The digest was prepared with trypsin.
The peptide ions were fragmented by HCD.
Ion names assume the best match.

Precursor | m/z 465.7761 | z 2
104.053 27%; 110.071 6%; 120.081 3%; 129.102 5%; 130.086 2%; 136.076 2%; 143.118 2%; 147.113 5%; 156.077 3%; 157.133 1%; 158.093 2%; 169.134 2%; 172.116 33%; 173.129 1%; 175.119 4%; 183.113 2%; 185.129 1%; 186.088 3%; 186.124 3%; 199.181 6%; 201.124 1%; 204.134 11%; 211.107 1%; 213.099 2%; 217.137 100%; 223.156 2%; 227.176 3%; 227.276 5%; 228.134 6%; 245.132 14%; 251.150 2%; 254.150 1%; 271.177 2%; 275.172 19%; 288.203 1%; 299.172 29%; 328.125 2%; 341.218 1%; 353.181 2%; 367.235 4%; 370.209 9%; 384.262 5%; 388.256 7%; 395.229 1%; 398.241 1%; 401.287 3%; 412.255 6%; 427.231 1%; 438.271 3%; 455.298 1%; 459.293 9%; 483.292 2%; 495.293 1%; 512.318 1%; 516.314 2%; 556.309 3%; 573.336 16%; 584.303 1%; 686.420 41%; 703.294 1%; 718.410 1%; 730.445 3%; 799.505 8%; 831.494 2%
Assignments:
- 147.113: y1
- 204.134: y2
- 275.172: y3
- 388.256: y4
- 459.293: y5
- 573.336: y6
- 686.420: y7
- 799.505: y8
- 245.132: b2
- 129.102: y1-H2O
- 130.086: y1-NH3
- 186.124: y2-H2O
- 556.309: y6-NH3
- 217.137: a2
- 157.133: AL-CO internal
- 158.093: NA-CO internal
- 185.129: AL internal
- 186.088: NA internal
- 199.181: IL-CO internal
- 227.176: IL internal
- 228.134: LN internal
- 299.172: LNA internal
- 341.218: ILN internal
- 370.209: NALA internal
- 412.255: ILNA internal
- 104.053: immonium M
Proposed sequence: MILNALAGK
Estimated confidence: very strong, 99%
Modified residues: none
Chemical formula: C41H75N11O11S
Precursor error: +0.9 ppm
Intensity explained: 75%